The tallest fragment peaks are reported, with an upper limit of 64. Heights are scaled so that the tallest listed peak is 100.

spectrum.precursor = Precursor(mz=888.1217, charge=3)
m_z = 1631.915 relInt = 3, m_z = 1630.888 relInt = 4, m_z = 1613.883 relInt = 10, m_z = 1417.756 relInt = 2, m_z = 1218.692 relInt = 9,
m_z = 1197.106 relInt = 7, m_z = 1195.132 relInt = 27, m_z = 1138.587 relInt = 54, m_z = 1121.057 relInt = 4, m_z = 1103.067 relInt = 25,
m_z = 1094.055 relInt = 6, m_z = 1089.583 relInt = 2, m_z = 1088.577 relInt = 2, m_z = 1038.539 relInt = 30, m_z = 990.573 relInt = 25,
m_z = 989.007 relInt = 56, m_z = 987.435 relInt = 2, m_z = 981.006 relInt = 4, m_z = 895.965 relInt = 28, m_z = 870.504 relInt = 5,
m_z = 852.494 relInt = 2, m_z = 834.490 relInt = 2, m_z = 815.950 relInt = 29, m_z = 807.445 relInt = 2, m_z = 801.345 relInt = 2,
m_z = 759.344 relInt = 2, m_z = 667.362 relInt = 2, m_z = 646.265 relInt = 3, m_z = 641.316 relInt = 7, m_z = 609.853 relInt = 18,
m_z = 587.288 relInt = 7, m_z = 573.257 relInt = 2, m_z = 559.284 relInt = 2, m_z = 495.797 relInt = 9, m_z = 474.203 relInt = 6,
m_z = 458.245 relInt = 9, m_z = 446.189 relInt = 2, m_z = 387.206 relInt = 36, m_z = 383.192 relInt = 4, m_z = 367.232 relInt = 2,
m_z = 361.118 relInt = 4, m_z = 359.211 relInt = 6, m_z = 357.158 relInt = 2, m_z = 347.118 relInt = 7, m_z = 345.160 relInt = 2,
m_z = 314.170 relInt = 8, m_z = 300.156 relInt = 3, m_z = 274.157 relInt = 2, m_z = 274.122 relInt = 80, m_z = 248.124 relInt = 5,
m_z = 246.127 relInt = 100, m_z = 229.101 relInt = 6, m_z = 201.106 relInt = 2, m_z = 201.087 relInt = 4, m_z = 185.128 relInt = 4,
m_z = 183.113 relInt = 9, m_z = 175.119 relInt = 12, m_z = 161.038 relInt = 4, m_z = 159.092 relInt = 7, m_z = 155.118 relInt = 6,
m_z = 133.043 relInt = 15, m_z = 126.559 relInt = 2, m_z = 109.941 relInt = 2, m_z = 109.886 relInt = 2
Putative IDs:
1. C(+57.02)LIAEVWC(+57.02)PVTDLDSIQFALRR - very strong
Modified residues: carbamidomethylation on C1 and carbamidomethylation on C8 | Monoisotopic mass: 2661.3407 Da | Share of listed intensity explained: 87% | Cleavages seen: 11 of 21 | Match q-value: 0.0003 | Order not shown by the fragments: C1-L2, P9-T11, L13-D14, S15-R21
Matched peaks:
ion	m/z
a1	133.04
immonium W	159.09
y1	175.12
int(IA)	185.13
int(AE)	201.09
a2	246.13
b2	274.12
int(AEV)	300.16
int(IAE)	314.17
int(WC(+57.02))	347.12
int(C(+57.02)PV)	357.16
a3	359.21
b3	387.21
int(VWC(+57.02))	446.19
b4	458.25
y8(2+)	495.80
b5	587.29
y10(2+)	609.85
int(PVTDLD)	641.32
y11(2+)	667.36
y14-NH3(2+)	807.45
y14(2+)	815.95
y15(2+)	895.97
y16(2+)	989.01
y8	990.57
y17(2+)	1038.54
y9-NH3	1088.58
y9-NH3 M+1	1089.58
y18-H2O(2+)	1094.06
y18(2+)	1103.07
y19(2+)	1138.59
y20(2+)	1195.13
y10	1218.69
y12-NH3	1417.76
y14-NH3	1613.88
y14	1630.89

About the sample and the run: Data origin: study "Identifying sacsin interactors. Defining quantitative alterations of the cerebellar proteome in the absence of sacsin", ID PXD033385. Organisms in this study: Homo sapiens and Mus musculus. The sample: strain: SH-SY5Y; material: SH-SY5Y cells differentiated into neurons; genotype: SACS knockout; treatment: anti-sacsin immunoprecipitation; extract: sacsin immunoprecipitation eluate; method: Q Exactive HF. Proteins were cut into peptides with trypsin. Fragmentation by HCD.